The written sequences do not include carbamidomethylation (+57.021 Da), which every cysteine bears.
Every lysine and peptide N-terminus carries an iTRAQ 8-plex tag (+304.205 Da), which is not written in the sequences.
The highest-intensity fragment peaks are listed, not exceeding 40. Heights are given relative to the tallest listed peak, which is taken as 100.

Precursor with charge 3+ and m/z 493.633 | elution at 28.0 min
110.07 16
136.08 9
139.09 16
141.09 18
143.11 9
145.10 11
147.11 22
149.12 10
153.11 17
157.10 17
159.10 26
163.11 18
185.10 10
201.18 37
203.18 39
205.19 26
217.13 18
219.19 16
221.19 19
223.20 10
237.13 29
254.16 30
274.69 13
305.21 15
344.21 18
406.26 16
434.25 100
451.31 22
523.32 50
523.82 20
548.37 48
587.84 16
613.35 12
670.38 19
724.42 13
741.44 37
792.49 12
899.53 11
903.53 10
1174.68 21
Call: EPRPFPK
Reliability: 90%
Mods: only the fixed ones; Elemental formula: C55[13C]14H111N17[15N]2O16; Calculated mass: 1477.8867 Da; Backbone bonds with an ion: 4 of 6; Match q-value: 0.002
Fragment annotation:
mz,ion
434.25,b1+
523.32,y6++
548.37,y2+
451.31,y1+
670.38,b3-NH3+
344.21,b3++
406.26,a1+
274.69,y2++
792.49,y4+

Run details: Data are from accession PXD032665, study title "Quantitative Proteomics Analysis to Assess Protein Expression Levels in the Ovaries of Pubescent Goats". Sample origin: Capra hircus. Conditions of this sample: strain: Anhui white goat; material: ovary; itraq mix: prepubertal and pubertal ovaries. The protease here was trypsin. The instrument used was Q Exactive HF.